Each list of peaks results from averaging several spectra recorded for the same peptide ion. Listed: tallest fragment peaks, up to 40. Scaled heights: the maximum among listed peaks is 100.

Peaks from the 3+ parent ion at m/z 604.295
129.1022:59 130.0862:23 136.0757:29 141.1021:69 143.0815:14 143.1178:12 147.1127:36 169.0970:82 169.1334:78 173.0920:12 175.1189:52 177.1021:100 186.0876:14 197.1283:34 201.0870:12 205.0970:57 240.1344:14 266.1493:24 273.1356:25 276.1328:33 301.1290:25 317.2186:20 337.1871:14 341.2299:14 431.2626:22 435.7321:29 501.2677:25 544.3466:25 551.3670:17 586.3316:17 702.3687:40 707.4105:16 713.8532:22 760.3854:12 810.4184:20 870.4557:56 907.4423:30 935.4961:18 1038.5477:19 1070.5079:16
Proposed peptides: {"GFAAEGQSQNNYLNGLK": "confident, 99%"}
Modified residues: none | Chemical formula: C78H119N23O27 | Backbone bonds with an ion: 8 of 16 | Taxon: Escherichia coli | Stretches of unproven order: G1-F2, A4-Q9, G15-L16
Fragment ions: {"129.1022": "y1-H2O", "130.0862": "y1-NH3", "136.0757": "imm(Y)", "147.1127": "y1", "177.1021": "a2", "205.0970": "b2", "276.1328": "b3", "317.2186": "y3", "431.2626": "y4", "544.3466": "y5", "707.4105": "y6", "935.4961": "y8"}

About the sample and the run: Species: Escherichia coli. Fragmentation: HCD.